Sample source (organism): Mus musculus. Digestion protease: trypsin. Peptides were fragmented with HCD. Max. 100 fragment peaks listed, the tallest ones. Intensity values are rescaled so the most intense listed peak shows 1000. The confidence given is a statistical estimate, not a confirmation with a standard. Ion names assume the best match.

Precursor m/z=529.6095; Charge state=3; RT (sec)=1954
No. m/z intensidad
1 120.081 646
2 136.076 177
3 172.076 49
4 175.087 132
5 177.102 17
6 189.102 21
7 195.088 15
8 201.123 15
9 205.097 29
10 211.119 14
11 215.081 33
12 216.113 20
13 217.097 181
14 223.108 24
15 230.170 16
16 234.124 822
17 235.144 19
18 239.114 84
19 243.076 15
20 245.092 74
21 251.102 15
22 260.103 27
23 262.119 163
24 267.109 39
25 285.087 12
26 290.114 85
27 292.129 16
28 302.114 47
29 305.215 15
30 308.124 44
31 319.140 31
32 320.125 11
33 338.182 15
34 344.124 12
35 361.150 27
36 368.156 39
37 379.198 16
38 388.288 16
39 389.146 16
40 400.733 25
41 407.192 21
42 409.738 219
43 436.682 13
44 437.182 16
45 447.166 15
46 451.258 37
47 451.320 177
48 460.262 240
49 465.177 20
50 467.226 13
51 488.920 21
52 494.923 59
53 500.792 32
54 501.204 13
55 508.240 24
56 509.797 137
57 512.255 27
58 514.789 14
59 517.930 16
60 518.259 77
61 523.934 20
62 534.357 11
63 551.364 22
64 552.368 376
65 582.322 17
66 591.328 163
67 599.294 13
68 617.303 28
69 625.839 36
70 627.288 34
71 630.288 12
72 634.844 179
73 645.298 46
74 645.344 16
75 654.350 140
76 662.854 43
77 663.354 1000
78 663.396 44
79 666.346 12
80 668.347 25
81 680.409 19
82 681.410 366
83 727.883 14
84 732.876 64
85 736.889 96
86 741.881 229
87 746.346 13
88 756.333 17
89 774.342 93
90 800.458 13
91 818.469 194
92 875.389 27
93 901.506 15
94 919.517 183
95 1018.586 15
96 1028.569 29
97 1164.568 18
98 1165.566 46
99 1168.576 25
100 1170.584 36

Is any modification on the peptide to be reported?
Yes. The peptide carries the following: a TMTpro tag on K11.

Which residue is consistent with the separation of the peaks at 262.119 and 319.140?
Difference 57.021, in line with glycine (G) (residue mass 57.021).

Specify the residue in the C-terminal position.
Residue: lysine (K).

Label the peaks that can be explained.
451.320 = y1+ +K[+304.2071], 552.368 = y2+ +T, 681.410 = y3+ +E, 818.469 = y4+ +H, 409.738 = y4++, 919.517 = y5+ +T, 460.262 = y5++, 1018.586 = y6+ +V, 509.797 = y6++, 591.328 = y7++ +Y, 634.844 = y8++ +S, 663.354 = y9++ +G, 736.889 = y10++ +F, 262.119 = b2+ +NF, 319.140 = b3+ +G, 534.357 = y2-H2O+, 663.396 = y3-H2O+, 800.458 = y4-H2O+, 400.733 = y4-H2O++, 901.506 = y5-H2O+, 451.258 = y5-H2O++, 500.792 = y6-H2O++, 582.322 = y7-H2O++, 625.839 = y8-H2O++, 654.350 = y9-H2O++, 727.883 = y10-H2O++, 245.092 = b2-NH3+, 302.114 = b3-NH3+, 389.146 = b4-NH3+, 234.124 = a2+, 523.934 = precursor-NH3+++, 177.102 = internal FG-CO, 201.123 = internal VT, 205.097 = internal FG, 211.119 = internal TH-CO, 223.108 = internal SY-CO, 239.114 = internal TH, 251.102 = internal SY, 267.109 = internal HE, 290.114 = internal GSY-H2O, 292.129 = internal FGS, 308.124 = internal GSY, 338.182 = internal VTH, 368.156 = internal THE, 407.192 = internal GSYV, 467.226 = internal VTHE, 120.081 = immonium F, 136.076 = immonium Y, 305.215 = intact tag

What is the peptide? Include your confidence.
NFGSYVTHETK[+304.2071], 99%

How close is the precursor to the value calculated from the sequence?
The m/z calculates to 529.6093, so the error is +0.4 ppm.

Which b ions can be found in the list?
b2 and b3.

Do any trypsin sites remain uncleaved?
Zero missed sites.